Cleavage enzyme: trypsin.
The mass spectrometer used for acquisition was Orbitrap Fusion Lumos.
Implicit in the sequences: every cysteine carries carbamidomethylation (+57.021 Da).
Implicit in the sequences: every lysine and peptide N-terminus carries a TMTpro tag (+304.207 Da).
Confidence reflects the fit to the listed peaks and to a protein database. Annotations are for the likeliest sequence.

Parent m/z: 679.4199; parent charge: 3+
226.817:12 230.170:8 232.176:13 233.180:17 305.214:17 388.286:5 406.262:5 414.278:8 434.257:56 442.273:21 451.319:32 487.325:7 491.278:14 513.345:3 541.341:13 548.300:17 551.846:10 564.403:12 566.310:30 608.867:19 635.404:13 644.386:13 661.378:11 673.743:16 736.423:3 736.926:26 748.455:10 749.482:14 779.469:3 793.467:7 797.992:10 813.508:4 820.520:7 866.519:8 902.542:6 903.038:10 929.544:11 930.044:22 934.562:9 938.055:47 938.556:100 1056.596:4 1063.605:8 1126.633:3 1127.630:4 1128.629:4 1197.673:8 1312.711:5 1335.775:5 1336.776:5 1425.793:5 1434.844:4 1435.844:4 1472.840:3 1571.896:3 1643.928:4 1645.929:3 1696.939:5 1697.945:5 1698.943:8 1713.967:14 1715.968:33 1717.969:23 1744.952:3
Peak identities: y1+ +K 451.32, y2+ +I 564.40, y4+ +AN 749.48, y5+ +A 820.52, y6+ +N 934.56, y7+ +E 1063.61, y8++ +K 748.46, y9++ +V 797.99, b1+ +H 442.27, b2+ +V 541.34, b3++ +K 487.33, b4++ +E 551.85, b5++ +N 608.87, b6++ +A 644.39, b8+ +AN 1472.84, b8++ 736.93, b9++ +I 793.47, a1+ 414.28, a2+ 513.35, p-NH3+++ 673.74, tag ion 305.21
Proposed peptides:
- HVKENAANIK: 99%
Theoretical neutral mass: 2035.2360 Da; Matched intensity: 32%; Bonds covered: 8 of 9; Precursor neutral mass: 2035.238 Da; Order not fixed by the main ion series: A7-N8